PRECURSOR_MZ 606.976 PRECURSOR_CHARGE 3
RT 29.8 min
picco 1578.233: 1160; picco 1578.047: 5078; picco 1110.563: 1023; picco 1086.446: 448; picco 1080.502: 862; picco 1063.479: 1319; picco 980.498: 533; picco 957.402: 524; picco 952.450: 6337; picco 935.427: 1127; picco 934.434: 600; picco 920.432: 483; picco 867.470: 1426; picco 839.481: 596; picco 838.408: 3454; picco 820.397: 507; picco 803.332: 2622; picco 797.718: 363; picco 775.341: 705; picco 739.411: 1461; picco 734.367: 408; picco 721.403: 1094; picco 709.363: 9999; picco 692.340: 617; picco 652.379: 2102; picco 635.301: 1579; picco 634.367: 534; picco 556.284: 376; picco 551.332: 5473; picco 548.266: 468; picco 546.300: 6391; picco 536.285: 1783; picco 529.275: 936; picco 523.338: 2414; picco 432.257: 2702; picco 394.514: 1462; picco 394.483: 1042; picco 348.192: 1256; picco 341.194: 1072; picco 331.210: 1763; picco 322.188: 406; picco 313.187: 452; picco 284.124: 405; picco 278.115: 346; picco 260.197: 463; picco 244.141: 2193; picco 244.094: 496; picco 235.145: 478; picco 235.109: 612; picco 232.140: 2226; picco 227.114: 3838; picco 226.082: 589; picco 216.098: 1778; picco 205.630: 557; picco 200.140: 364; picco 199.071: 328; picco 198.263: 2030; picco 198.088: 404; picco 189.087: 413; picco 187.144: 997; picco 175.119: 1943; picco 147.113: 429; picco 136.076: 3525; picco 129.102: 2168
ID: SRPPLTSQNEYNTVGR
Confidence in the match: 0.99
Elemental formula: C76H123N25O27
Bonds covered: 13 of 15
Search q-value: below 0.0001
Neutral mass: 1817.906 Da
Fragment matches: 136.08 [immonium Y]; 175.12 [y1]; 189.09 [TS internal]; 198.09 [SQ-H2O internal]; 216.10 [SQ internal]; 226.08 [NE-H2O internal]; 227.11 [b2-NH3]; 232.14 [y2]; 244.09 [NE internal]; 244.14 [b2]; 278.12 [YN internal]; 331.21 [y3]; 341.19 [b3]; 432.26 [y4]; 523.34 [a5]; 529.28 [y5-NH3]; 546.30 [y5]; 551.33 [b5]; 634.37 [b6-H2O]; 652.38 [b6]; 692.34 [y6-NH3]; 709.36 [y6]; 721.40 [b7-H2O]; 739.41 [b7]; 820.40 [y7-H2O]; 838.41 [y7]; 867.47 [b8]; 934.43 [y8-H2O]; 935.43 [y8-NH3]; 952.45 [y8]; 1063.48 [y9-NH3]; 1080.50 [y9]; 1110.56 [b10]

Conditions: The sample material stems from Schistosoma mansoni. For digestion, trypsin was used.